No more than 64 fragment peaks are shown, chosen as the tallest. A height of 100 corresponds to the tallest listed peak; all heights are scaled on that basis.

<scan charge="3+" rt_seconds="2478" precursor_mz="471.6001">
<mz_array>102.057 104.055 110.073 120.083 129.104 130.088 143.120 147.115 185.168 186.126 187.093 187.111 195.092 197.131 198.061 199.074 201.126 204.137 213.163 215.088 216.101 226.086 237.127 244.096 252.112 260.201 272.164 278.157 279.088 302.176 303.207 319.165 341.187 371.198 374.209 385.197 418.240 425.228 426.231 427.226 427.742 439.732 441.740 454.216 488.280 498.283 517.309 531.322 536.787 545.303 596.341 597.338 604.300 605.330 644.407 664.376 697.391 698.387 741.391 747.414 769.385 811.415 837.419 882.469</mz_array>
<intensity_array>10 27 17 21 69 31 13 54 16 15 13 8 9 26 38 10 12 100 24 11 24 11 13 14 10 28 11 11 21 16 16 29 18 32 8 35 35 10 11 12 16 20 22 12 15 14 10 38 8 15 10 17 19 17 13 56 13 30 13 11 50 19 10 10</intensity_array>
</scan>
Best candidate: (pyro)-QLVNHGHILVDGK
Est. probability: 0.99
Elemental formula: C63H101N19O18
Monoisotopic mass: 1411.7572 Da
Precursor mass error: +15.0 ppm
Share of listed intensity explained: 47%
Bond coverage: 8 of 12
Residues whose order the peaks leave open: Q1-V3, H5-H7
Marked peaks: 110.07 [H immonium], 129.10 [y1-18], 130.09 [y1-17], 147.12 [y1], 186.13 [y2-18], 187.11 [y2-17], 197.13 [a2], 204.14 [y2], 319.17 [y3], 385.20 [b7^2], 418.24 [y4], 441.74 [b8^2], 488.28 [y9^2], 498.28 [b9^2], 531.32 [y5], 536.79 [y10-17^2], 545.30 [y10^2], 605.33 [b11^2], 644.41 [y6], 741.39 [a7], 769.39 [b7], 882.47 [b8]

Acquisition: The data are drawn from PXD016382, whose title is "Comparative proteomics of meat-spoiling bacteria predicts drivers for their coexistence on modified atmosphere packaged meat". Experimental condition: material: bacterial cells; medium: meat simulation medium; time: exponential growth phase. The protease here was trypsin. Spectra from Q Exactive HF-X, fragmentation method HCD.